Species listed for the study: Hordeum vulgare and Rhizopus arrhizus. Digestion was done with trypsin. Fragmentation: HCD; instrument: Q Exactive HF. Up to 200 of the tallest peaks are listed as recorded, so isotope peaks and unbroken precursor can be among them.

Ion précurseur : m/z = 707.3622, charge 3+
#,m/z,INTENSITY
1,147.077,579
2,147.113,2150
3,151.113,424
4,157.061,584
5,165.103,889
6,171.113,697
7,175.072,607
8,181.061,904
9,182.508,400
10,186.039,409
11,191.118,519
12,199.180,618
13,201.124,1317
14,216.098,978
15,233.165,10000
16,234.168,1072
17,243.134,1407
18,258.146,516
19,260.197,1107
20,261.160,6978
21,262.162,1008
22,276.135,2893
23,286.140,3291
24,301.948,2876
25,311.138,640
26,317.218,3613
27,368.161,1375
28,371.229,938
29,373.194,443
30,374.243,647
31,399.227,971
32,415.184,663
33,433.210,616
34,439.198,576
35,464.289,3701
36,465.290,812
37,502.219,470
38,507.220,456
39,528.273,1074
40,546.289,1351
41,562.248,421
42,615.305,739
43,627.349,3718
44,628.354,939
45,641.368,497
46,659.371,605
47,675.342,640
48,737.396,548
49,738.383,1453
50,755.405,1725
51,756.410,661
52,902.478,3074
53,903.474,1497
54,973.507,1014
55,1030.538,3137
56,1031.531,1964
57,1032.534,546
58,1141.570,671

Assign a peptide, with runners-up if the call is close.
FLIGDIESSQGAFQYFGLK
Posterior probability: 0.99
Also possible: none close

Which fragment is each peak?
147.077: int(SS-CO); 147.113: y1+; 157.061: int(SS-H2O); 171.113: int(IG); 175.072: int(SS); 216.098: int(SQ); 233.165: a2+; 234.168: a2+ M+1; 243.134: int(IE); 260.197: y2+; 261.160: b2+; 262.162: b2+ M+1; 276.135: int(FQ); 286.140: int(IGD); 311.138: int(YF); 317.218: y3+; 368.161: int(YFG); 374.243: b3+; 415.184: int(GDIE); 439.198: int(FQY); 464.289: y4+; 465.290: y4+ M+1; 528.273: b5-H2O+; 546.289: b5+; 627.349: y5+; 628.354: y5+ M+1; 641.368: b6-H2O+; 659.371: b6+; 738.383: y6-NH3+; 755.405: y6+; 756.410: y6+ M+1; 902.478: y7+; 903.474: y7+ M+1; 973.507: y8+; 1030.538: y9+; 1141.570: y10-NH3+

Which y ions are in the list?
y1, y2, y3, y4, y5, y6, y7, y8 and y9.

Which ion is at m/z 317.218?
The peak at m/z 317.218 comes from y3+, that is, the last 3 residues (GLK), charge 1+.